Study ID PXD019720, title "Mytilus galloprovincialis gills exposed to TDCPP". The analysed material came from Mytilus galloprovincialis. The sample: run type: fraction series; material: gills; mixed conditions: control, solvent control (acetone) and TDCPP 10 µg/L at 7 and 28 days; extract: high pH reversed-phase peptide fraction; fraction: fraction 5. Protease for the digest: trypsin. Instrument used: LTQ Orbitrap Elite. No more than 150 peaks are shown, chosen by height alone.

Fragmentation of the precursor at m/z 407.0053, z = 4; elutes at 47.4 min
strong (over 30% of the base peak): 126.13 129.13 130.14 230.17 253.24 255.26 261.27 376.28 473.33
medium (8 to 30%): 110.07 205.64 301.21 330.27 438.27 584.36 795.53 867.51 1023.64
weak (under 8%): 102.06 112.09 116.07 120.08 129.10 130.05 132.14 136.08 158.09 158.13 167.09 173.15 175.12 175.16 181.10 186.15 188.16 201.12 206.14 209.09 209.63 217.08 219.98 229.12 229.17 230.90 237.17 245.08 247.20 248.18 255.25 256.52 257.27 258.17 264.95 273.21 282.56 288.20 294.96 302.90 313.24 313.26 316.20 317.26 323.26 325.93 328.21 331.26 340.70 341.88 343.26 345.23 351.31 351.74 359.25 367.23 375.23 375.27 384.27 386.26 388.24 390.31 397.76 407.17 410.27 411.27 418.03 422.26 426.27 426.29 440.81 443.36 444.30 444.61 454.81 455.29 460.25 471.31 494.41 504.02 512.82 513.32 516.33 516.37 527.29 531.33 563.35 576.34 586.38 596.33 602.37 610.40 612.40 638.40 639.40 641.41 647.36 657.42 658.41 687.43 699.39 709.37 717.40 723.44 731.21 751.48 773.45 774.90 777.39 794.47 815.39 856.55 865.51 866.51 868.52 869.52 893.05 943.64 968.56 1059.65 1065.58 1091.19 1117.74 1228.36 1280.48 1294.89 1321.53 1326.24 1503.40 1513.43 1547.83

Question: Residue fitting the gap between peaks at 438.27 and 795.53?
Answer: The residue mass of lysine (K) with a TMT 6/10/11-plex tag is 357.26, which matches the gap of 357.26.

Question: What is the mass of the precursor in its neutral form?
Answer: Take the m/z, subtract 1.00728, multiply what remains by 4, and you get 1623.992 Da.

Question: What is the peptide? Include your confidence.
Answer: [+229.1629]-AHK[+229.1629]LDEPK[+229.1629]
Reliability: 99%

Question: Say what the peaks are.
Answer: 230.17 cleaved tag, 473.33 y2, 376.28 y1, 130.14 tag reporter, 129.13 tag reporter, 126.13 tag reporter, 110.07 immonium H, 301.21 b1, 795.53 b3, 438.27 b2, 1023.64 b5, 584.36 y3-18, 586.38 internal-K[+229.1629]LD, 273.21 a1, 102.06 immonium E, 717.40 y4, 237.17 y2^2+, 410.27 a2, 602.37 y3, 454.81 b4^2+, 723.44 internal-HK[+229.1629]LD, 359.25 y1-17, 699.39 y4-18, 341.88 b5^3+, 411.27 a2 M+1

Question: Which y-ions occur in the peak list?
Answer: y1, y2, y3 and y4.

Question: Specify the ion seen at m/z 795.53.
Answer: m/z 795.53, ion b3, the first 3 residues (AHK), charge 1+.